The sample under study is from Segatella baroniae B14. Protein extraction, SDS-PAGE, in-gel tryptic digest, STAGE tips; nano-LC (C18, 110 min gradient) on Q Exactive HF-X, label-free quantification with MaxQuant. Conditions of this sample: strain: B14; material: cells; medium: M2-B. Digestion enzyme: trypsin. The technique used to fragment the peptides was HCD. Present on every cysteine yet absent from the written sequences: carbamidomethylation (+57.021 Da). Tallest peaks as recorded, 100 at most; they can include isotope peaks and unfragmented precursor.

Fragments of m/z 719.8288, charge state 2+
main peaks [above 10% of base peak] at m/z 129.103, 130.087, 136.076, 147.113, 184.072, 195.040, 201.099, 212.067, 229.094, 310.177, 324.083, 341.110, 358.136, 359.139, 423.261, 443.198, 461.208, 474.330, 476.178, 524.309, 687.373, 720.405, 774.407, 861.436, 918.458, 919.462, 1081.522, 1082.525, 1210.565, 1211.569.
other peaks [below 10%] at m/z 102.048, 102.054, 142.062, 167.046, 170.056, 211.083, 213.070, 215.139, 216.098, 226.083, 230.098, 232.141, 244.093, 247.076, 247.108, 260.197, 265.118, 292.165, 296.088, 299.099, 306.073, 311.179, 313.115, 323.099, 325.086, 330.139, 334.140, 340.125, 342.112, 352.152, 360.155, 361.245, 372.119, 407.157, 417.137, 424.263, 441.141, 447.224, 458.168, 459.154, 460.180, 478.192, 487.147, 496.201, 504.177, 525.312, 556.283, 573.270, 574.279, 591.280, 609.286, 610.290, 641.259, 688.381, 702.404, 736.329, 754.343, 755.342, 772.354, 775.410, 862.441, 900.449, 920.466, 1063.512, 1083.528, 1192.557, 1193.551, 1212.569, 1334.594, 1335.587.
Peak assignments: 229.094 -> b2; 918.458 -> y8; 358.136 -> b3; 212.067 -> b2-17; 1081.522 -> y9; 341.110 -> b3-17; 919.462 -> y8 M+1; 310.177 -> y2; 136.076 -> imm(Y); 1082.525 -> y9 M+1; 524.309 -> y4; 147.113 -> y1; 423.261 -> y3; 1210.565 -> y10; 774.407 -> y6; 861.436 -> y7; 1211.569 -> y10 M+1; 129.103 -> y1-18; 687.373 -> y5; 359.139 -> b3 M+1; 201.099 -> a2; 130.087 -> y1-17; 244.093 -> int(NE); 102.054 -> imm(E); 1083.528 -> y9 M+2; 862.441 -> y7 M+1; 920.466 -> y8 M+2; 775.410 -> y6 M+1; 525.312 -> y4 M+1; 900.449 -> y8-18; 230.098 -> b2 M+1; 1192.557 -> y10-18; 311.179 -> y2 M+1; 342.112 -> b3-17 M+1; 216.098 -> int(NE-28); 226.083 -> int(NE-18); 340.125 -> b3-18; 265.118 -> int(YT); 215.139 -> int(TL); 247.108 -> int(YT-18); 1193.551 -> y10-18 M+1; 424.263 -> y3 M+1; 330.139 -> a3; 688.381 -> y5 M+1; 334.140 -> int(SYT-18); 352.152 -> int(SYT); 1212.569 -> y10 M+2; 407.157 -> int(NEY); 292.165 -> y2-18; 1063.512 -> y9-18; 211.083 -> b2-18; 504.177 -> b4-17; 213.070 -> b2-17 M+1
Best hit: NNEYGSSYTLYK, probability 0.99
Chemical formula: C64H91N15O23 | Monoisotopic mass: 1437.6412 Da | Mass error: +1.3 ppm | Share of listed intensity explained: 69% | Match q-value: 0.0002 | From protein: TonB-dependent receptor, plug (PBR_1734, D8DW13) | Organism: Segatella baroniae | Precursor neutral mass: 1437.643 Da | Residues whose order the peaks leave open: none